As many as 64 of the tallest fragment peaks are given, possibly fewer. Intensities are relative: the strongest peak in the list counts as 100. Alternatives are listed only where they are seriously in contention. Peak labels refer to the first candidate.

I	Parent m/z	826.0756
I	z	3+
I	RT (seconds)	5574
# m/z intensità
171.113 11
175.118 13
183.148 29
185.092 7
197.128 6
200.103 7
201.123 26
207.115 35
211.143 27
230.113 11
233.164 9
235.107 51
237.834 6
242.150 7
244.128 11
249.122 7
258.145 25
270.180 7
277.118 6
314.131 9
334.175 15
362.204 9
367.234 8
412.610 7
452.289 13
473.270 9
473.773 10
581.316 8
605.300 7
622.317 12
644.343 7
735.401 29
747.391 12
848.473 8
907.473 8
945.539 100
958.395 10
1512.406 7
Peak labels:
| m/z | ion |
|---|---|
| 183.15 | PL-CO internal |
| 185.09 | SP internal |
| 200.10 | QA internal |
| 207.12 | a2 |
| 211.14 | PL internal |
| 235.11 | b2 |
| 242.15 | IQ internal |
| 249.12 | FE-CO internal |
| 258.15 | y2-H2O |
| 277.12 | FE internal |
| 314.13 | PSE internal |
| 334.18 | b3 |
| 452.29 | PLIQ internal |
| 473.27 | y8²⁺ |
| 473.77 | y8²⁺ iso1 |
| 622.32 | y5 |
| 735.40 | y6 |
| 945.54 | y8 |
| 958.40 | b8 |
Interpretation: SFVFENM(+15.99)SPSELFPLIQAFEK, probable, 90%
Elemental formula: C116H170N24O34S | Monoisotopic mass: 2475.2032 Da | Precursor error: +0.7 ppm | Matched intensity: 69% | Bond coverage: 6 of 20 | Order taken from the database: S1-F2, F4-S8, P9-F13, P14-L15, Q17-K21

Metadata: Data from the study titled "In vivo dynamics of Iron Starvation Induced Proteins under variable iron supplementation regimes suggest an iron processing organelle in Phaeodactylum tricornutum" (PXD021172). Sample origin: Phaeodactylum tricornutum. Experimental condition: material: cells. enzyme=trypsin. MS instrument: Q Exactive Plus.